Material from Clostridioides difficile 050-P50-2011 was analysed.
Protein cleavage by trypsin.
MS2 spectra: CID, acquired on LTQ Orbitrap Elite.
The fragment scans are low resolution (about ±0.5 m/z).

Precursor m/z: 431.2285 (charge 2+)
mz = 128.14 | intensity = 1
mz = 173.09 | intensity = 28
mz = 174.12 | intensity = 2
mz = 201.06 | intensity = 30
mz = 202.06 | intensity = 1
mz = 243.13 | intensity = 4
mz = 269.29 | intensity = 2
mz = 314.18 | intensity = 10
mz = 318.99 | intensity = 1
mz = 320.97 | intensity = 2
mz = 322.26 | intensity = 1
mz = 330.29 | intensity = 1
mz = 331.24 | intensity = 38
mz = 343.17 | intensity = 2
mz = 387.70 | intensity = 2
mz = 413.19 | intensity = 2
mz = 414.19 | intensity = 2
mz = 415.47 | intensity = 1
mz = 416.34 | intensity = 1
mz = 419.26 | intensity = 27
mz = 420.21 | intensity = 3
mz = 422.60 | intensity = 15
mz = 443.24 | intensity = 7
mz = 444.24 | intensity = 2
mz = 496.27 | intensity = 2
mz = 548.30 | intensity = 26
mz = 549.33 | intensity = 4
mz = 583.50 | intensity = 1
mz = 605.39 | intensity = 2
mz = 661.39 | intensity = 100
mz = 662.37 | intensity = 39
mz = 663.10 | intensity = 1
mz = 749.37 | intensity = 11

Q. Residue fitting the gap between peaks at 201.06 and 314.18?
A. A residue mass of 113.08, that of leucine or isoleucine (L/I), matches the observed gap of 113.12.

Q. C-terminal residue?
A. Arginine [R].

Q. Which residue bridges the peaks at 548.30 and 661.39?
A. The peaks are 113.09 apart, matching leucine or isoleucine (L/I) with residue mass 113.08.

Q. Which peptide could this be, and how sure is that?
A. SIIEPM[Oxidation]R (0.99)

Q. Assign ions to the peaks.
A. a2+ = 173.09, b2+ = 201.06, b3+ = 314.18, y5++ = 331.24, y3+ = 419.26, y3+ iso1 = 420.21, b4+ = 443.24, b4+ iso1 = 444.24, y4+ = 548.30, y4+ iso1 = 549.33, y5+ = 661.39, y5+ iso1 = 662.37

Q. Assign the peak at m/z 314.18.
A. mz=314.18; ion=b3+; description=the first 3 residues (SII), charge 1+

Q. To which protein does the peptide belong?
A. Oxidative stress glutamate synthase (gltB, A0AB74QB90), residues 103 to 109 (not unique: other genes encoding it, 3).